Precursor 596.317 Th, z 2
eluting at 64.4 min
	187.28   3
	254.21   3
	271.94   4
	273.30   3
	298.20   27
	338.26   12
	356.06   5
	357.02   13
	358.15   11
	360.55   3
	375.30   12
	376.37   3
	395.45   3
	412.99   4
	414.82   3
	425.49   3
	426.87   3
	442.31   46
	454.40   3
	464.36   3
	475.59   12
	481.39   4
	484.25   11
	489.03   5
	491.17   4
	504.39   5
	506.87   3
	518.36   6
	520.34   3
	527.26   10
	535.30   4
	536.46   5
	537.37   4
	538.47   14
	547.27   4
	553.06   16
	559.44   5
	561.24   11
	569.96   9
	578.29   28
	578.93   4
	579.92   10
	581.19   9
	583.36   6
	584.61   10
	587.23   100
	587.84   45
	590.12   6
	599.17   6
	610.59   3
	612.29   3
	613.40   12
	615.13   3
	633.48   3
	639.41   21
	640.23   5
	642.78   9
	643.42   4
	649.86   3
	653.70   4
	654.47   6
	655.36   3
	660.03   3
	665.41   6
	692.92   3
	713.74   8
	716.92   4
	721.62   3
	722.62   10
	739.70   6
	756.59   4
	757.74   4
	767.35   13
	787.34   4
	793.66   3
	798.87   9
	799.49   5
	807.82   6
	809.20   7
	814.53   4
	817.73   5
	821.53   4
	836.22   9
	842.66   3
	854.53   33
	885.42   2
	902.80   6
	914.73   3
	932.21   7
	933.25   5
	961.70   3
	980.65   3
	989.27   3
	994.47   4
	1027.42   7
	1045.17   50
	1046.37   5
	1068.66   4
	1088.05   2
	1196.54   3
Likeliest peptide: (pyro)-QLLSQTYDIK
Assignment confidence: 99%
Calculated mass: 1190.6183 Da
Matched intensity: 30%
Bonds covered: 6 of 9
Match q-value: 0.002
Protein's organism: Butyrivibrio fibrisolvens
Precursor neutral mass: 1190.619 Da
Order not fixed by the main ion series: Q1-L2, D8-K10
Ions assigned: 338.26 b3, 375.30 y3, 376.37 y3 iso1, 475.59 y8-H2O++, 484.25 y8++, 520.34 y4-H2O, 535.30 b5-H2O, 538.47 y4, 587.23 p-H2O++, 639.41 y5, 640.23 y5 iso1, 654.47 b6, 655.36 b6 iso1, 767.35 y6, 799.49 b7-H2O, 854.53 y7

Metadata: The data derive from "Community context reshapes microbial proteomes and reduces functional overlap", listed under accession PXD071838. Digestion enzyme: trypsin. Fragmentation by CID. MS2 resolution: low (0.5 m/z tolerance).